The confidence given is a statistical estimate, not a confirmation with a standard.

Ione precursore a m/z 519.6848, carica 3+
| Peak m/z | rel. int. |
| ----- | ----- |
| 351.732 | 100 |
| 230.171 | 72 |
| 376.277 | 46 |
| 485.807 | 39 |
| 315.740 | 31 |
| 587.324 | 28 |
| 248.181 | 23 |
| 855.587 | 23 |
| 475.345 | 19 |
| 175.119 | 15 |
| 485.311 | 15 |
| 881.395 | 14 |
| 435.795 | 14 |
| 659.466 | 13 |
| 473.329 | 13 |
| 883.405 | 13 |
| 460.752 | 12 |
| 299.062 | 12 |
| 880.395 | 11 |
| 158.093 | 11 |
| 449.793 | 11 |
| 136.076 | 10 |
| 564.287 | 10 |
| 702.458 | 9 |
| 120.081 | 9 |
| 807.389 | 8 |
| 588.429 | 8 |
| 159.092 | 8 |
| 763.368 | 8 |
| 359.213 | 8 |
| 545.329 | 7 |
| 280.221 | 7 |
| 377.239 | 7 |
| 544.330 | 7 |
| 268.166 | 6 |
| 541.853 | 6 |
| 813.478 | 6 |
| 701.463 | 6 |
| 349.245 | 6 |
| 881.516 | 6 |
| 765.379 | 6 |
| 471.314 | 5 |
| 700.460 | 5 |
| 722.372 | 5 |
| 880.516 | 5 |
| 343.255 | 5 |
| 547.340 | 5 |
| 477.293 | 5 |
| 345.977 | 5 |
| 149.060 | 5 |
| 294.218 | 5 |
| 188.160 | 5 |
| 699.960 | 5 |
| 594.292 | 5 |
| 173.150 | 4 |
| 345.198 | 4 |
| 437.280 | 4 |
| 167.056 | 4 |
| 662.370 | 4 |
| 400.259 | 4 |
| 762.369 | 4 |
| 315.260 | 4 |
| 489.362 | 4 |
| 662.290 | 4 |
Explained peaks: 230.171: whole tag, 268.166: int PVA, 294.218: b1++, 351.732: b2++, 376.277: y1, 400.259: b3++, 449.793: b4++, 475.345: y2, 477.293: y7-NH3++, 485.311: b5++, 485.807: y7++, 541.853: b6++, 588.429: y3, 659.466: y4, 702.458: b2, 855.587: y6
Assignment: [TMT6plex]-K[TMT6plex]DPVAIVK[TMT6plex], probability 99%
Modified residues: a TMT 6/10/11-plex tag on the N-terminus, a TMT 6/10/11-plex tag on K1 and a TMT 6/10/11-plex tag on K8; Formula: C64[13C]12H132N13[15N]3O17; Calculated mass: 1556.0270 Da; Precursor mass error: +3.6 ppm; Intensity explained: 48%; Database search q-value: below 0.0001; Observed mass: 1556.033 Da; Residues the ladder does not order: none

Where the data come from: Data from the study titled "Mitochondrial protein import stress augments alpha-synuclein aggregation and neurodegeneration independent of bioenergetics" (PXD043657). Sample organism: Mus musculus. Sample details: material: spinal cord, Triton X-100 insoluble fraction; extract: 0.5% Triton X-100 insoluble fraction. Protease: trypsin. Mass spectrometer: Orbitrap Fusion Lumos.